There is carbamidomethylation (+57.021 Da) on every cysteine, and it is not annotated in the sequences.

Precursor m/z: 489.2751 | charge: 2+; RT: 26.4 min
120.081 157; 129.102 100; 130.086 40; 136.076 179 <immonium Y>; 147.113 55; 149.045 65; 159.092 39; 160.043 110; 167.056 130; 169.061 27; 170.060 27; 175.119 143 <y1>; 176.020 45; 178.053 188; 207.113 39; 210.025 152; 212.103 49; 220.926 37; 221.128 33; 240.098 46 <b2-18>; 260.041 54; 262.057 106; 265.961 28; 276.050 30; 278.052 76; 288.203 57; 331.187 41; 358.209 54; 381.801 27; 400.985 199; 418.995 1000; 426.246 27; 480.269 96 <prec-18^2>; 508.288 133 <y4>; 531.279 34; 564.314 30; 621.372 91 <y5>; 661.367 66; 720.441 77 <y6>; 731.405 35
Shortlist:
  QEVLGLYR | 98%
Mods: none | Formula: C44H72N12O13 | Calculated monoisotopic mass: 976.5342 Da | Precursor mass error: +1.5 ppm | Share of listed intensity explained: 20% | Cleavages seen: 4 of 7 | Residues the ladder does not order: Q1-E2, G5-Y7

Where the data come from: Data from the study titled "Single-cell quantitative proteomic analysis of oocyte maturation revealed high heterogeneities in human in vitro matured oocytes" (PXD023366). The analysed material came from Homo sapiens. Digested with trypsin. Instrument: Q Exactive HF, HCD.